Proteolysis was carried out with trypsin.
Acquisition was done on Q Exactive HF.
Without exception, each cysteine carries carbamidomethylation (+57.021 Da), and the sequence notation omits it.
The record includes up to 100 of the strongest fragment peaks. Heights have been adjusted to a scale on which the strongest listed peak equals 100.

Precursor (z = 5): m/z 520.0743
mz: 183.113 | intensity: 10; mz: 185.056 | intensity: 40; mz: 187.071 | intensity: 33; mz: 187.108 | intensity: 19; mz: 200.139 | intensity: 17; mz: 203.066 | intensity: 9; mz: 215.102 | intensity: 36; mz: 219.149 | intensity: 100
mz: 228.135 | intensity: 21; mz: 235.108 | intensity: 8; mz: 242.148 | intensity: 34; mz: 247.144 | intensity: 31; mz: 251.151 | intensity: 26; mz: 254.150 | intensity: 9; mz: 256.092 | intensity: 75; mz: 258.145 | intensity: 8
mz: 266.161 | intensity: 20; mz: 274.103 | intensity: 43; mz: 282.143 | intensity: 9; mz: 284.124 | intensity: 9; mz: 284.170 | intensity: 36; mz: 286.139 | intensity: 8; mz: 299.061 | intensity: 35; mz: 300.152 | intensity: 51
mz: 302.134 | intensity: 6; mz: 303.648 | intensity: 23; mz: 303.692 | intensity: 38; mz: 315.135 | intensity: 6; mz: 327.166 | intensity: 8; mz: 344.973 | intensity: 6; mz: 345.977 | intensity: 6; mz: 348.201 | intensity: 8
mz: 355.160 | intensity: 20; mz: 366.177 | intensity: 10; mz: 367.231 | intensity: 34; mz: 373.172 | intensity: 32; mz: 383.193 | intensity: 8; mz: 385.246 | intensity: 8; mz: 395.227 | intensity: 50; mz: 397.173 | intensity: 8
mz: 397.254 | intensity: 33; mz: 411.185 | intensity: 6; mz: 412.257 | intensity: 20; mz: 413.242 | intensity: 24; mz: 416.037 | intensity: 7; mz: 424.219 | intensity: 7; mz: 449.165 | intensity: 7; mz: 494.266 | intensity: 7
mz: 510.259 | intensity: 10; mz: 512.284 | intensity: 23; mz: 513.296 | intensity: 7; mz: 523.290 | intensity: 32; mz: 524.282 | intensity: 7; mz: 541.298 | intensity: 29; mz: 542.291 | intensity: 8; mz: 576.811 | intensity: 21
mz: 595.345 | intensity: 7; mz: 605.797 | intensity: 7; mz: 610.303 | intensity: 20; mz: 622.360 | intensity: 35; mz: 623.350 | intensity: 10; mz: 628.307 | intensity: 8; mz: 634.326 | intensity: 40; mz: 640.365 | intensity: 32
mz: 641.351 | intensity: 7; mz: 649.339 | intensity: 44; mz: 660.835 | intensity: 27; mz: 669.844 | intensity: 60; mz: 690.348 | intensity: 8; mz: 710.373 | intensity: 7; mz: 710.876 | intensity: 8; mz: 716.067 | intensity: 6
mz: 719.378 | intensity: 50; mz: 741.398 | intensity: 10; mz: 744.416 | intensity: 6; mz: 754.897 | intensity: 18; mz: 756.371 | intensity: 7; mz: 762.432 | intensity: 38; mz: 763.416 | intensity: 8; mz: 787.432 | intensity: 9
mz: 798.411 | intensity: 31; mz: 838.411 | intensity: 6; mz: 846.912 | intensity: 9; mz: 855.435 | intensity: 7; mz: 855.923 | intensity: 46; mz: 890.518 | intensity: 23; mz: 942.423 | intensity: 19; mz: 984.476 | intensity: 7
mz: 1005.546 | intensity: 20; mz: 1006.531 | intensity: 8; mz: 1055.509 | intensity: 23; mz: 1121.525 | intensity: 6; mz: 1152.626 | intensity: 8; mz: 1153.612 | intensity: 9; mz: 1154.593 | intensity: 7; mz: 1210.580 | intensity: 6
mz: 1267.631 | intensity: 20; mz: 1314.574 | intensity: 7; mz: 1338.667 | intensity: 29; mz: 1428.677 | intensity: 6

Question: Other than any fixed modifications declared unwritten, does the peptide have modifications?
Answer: No, none to report.

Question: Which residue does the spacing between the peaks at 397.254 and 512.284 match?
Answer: gap=115.030; residue=aspartate (D); residue mass=115.027

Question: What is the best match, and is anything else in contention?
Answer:
* EGLLQVFVDSAVADFDKLHDLHK (confidence 99%)

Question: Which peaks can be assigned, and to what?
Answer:
m/z 219.149: internal-VF-CO
m/z 256.092: internal-DSA-H2O
m/z 669.844: y11²⁺
m/z 300.152: b3
m/z 395.227: b4-H2O
m/z 719.378: y12²⁺
m/z 855.923: y15²⁺
m/z 649.339: y5
m/z 274.103: internal-DSA
m/z 634.326: y10²⁺
m/z 185.056: internal-DS-H2O
m/z 762.432: y6
m/z 284.170: y2
m/z 215.102: internal-VD
m/z 622.360: b6-H2O
m/z 242.148: internal-LQ
m/z 397.254: y3
m/z 187.071: b2
m/z 373.172: internal-VDSA
m/z 523.290: b5-H2O
m/z 640.365: b6
m/z 247.144: internal-VF
m/z 798.411: y14²⁺
m/z 541.298: b5
m/z 1338.667: y11
m/z 660.835: y11-H2O²⁺
m/z 251.151: internal-LH
m/z 413.242: b4
m/z 890.518: y7
m/z 512.284: y4
m/z 228.135: internal-QV
m/z 576.811: y9²⁺
m/z 266.161: y2-H2O
m/z 1005.546: y8
m/z 412.257: internal-GLLQ
m/z 1267.631: y10
m/z 187.108: internal-VD-CO
m/z 754.897: y13²⁺
m/z 200.139: internal-QV-CO
m/z 366.177: internal-LHD
m/z 282.143: b3-H2O
m/z 284.124: internal-VDS-H2O
m/z 787.432: b7
m/z 203.066: internal-DS
m/z 846.912: y15-H2O²⁺
m/z 1152.626: y9
m/z 286.139: internal-VAD
m/z 385.246: a4
m/z 258.145: internal-SAV
m/z 710.876: y12-H2O²⁺ isotope
m/z 710.373: y12-H2O²⁺
m/z 494.266: y4-H2O
m/z 449.165: internal-ADFD
m/z 744.416: y6-H2O
m/z 302.134: internal-VDS

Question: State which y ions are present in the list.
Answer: y2, y3, y4, y5, y6, y7, y8, y9, y10, y11, y12, y13, y14 and y15.